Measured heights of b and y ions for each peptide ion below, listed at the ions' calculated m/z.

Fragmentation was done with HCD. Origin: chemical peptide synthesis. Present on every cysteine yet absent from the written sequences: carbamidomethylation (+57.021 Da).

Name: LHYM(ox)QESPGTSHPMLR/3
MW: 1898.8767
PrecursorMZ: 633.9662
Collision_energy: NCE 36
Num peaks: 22
175.119 20 y1
251.150 61 b2
258.652 2 y4 2+
288.203 3 y2
327.181 3 y5 2+
414.214 20 b3
419.243 6 y3
498.258 15 y9 2+
516.296 100 y4
561.249 6 b4
653.355 14 y5
670.325 2 y12 2+
689.308 9 b5
740.387 17 y6
818.350 5 b6
841.435 9 y7
898.456 21 y8
905.382 5 b7
995.509 54 y9
1082.541 16 y10
1211.584 7 y11
1339.642 2 y12

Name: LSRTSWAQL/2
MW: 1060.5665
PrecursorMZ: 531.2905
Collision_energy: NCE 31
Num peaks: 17
132.102 22 y1
201.123 6 b2
260.160 18 y2
331.198 5 y3
357.224 11 b3
366.195 7 b6 2+
401.714 13 b7 2+
458.272 6 b4
465.743 10 b8 2+
474.749 1 y8 2+
545.304 17 b5
705.357 1 y6
731.383 69 b6
802.421 100 b7
861.458 6 y7
930.479 38 b8
948.490 14 y8

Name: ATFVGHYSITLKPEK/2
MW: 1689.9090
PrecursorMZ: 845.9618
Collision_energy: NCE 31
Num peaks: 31
147.113 15 y1
173.092 4 b2
276.155 9 y2
320.160 8 b3
373.208 100 y3
419.229 3 b4
476.250 2 b5
501.303 13 y4
608.340 9 y10 2+
613.309 23 b6
614.387 4 y5
636.851 11 y11 2+
686.385 10 y12 2+
708.388 3 b13 2+
715.435 7 y6
759.919 13 y13 2+
772.909 3 b14 2+
776.373 22 b7
810.443 5 y14 2+
828.519 4 y7
863.405 10 b8
915.551 14 y8
976.489 10 b9
1077.536 11 b10
1078.614 23 y9
1190.620 16 b11
1215.673 9 y10
1272.695 22 y11
1318.715 15 b12
1371.763 4 y12
1518.832 2 y13

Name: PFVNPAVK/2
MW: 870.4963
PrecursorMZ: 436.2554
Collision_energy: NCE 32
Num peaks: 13
147.113 38 y1
245.128 61 b2
246.181 21 y2
317.218 4 y3
344.197 11 b3
414.271 72 y4
458.240 56 b4
528.314 30 y5
555.293 4 b5
626.330 16 b6
627.382 95 y6
725.398 3 b7
774.451 100 y7

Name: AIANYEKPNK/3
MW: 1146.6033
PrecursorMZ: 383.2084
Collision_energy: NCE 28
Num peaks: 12
131.081 8 y2 2+
147.113 48 y1
185.128 33 b2
358.208 41 y3
389.708 19 y6 2+
446.730 31 y7 2+
482.248 100 y8 2+
486.303 14 y4
538.790 17 y9 2+
615.346 26 y5
778.409 48 y6
892.452 12 y7

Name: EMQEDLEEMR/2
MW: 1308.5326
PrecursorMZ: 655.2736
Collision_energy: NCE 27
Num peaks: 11
175.119 17 y1
261.090 13 b2
306.159 28 y2
389.149 3 b3
435.202 41 y3
525.232 18 y8 2+
564.245 66 y4
677.329 41 y5
792.356 87 y6
921.398 100 y7
1049.457 56 y8

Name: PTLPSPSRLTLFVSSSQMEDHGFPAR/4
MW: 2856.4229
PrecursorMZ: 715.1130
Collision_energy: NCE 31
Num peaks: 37
175.119 9 y1
199.108 35 b2
246.156 1 y2
312.192 11 b3
342.682 9 y6 2+
343.209 16 y3
400.196 3 y7 2+
464.717 2 y8 2+
490.277 4 y4
496.277 2 b5
525.801 3 b10 2+
530.237 4 y9 2+
547.299 14 y5
582.343 1 b11 2+
594.267 1 y10 2+
637.783 8 y11 2+
655.877 2 b12 2+
680.361 2 b7
681.299 7 y12 2+
684.358 11 y6
724.815 14 y13 2+
774.349 6 y14 2+
788.058 8 y21 3+
799.385 7 y7
817.069 7 y22 3+
847.883 4 y15 2+
849.420 100 y23 3+
887.115 18 y24 3+
904.425 2 y16 2+
920.797 12 y25 3+
928.427 8 y8
1059.468 7 y9
1181.584 2 y21 2+
1273.626 3 y23 2+
1274.558 4 y11
1361.590 2 y12
1448.622 3 y13